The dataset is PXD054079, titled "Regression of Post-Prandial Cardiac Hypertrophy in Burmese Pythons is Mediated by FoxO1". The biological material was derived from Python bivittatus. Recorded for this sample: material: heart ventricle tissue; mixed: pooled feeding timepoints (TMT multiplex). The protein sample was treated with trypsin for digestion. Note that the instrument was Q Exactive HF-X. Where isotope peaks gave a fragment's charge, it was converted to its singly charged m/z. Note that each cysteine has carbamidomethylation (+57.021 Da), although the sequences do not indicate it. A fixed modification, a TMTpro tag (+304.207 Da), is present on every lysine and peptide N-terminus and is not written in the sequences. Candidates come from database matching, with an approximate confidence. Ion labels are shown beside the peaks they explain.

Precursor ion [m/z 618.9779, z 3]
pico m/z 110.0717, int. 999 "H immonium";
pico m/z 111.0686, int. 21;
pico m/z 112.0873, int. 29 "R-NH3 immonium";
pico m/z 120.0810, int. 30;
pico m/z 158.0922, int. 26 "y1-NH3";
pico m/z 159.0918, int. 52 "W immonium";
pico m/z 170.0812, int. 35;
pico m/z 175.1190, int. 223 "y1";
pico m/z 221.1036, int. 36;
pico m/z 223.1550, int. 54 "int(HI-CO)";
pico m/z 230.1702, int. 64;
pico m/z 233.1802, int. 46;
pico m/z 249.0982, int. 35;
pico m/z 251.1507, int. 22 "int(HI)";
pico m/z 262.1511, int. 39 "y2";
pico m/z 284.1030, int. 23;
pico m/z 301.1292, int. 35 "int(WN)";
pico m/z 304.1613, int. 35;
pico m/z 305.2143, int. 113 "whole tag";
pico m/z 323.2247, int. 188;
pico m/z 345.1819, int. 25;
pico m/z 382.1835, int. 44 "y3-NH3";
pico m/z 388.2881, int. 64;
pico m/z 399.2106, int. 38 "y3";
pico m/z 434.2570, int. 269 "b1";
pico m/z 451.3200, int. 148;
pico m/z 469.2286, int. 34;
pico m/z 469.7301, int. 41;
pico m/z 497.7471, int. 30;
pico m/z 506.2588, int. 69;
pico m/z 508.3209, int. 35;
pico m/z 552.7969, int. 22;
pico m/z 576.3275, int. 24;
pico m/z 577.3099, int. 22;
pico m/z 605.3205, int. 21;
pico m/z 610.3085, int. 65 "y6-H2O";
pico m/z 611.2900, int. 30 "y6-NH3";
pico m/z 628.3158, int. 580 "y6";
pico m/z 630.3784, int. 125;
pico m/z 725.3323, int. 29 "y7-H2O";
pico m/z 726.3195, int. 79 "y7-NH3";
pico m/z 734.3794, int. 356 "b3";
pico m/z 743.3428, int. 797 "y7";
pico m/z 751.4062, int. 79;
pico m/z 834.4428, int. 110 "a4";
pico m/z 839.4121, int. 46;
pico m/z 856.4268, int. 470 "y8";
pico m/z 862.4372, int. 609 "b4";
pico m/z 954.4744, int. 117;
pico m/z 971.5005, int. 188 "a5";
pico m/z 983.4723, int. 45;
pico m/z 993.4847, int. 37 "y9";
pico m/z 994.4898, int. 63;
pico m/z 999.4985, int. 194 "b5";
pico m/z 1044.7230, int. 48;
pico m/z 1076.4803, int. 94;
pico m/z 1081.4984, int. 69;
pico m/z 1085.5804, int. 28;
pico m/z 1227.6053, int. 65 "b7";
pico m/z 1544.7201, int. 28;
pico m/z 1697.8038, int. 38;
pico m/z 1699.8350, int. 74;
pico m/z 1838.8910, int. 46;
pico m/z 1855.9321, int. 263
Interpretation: EWNQHIN(+0.98)GATHSR [confident]
Modifications: deamidation on N7
Elemental formula: C73[13C]7H120N24[15N]2O25
Theoretical neutral mass: 1853.9093 Da
Mass error: +1.4 ppm
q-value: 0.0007
Taxon: Python bivittatus